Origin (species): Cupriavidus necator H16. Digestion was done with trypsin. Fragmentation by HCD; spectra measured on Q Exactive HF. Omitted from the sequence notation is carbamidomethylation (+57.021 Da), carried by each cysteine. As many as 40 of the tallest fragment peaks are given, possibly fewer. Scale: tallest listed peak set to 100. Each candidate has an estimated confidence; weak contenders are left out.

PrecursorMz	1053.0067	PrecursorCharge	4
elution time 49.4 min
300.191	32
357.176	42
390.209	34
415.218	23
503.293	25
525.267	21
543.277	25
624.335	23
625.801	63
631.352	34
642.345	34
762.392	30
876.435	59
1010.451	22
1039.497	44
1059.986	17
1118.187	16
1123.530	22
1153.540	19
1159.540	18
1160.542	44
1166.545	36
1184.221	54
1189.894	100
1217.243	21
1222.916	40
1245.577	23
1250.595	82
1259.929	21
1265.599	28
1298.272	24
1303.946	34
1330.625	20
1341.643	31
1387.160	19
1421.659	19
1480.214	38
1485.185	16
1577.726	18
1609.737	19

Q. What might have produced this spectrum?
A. SVLDQVAQTLGQHQDVSANVVGHTDSTGNPNYNMQLSQR
Probability correct: 0.99

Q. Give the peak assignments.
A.
390.21  y3+
503.29  y4+
631.35  y5+
762.39  y6+
876.44  y7+
1039.50  y8+
1153.54  y9+
1250.60  y10+
625.80  y10++
1421.66  y12+
1609.74  y14+
1010.45  y18++
1059.99  y19++
1166.55  y21++
1245.58  y23++
1485.19  y27++
1577.73  y29++
1123.53  y31+++
1189.89  y33+++
1222.92  y34+++
1265.60  y35+++
1303.95  y36+++
1341.64  y37+++
300.19  b3+
415.22  b4+
543.28  b5+
642.35  b6+
1480.21  b29++
525.27  b5-H2O+
624.34  b6-H2O+
357.18  LDQ internal

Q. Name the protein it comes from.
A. OmpA family protein (H16_A2944, Q0K7K1), residues 120 to 158.

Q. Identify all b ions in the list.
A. b3, b4, b5, b6 and b29.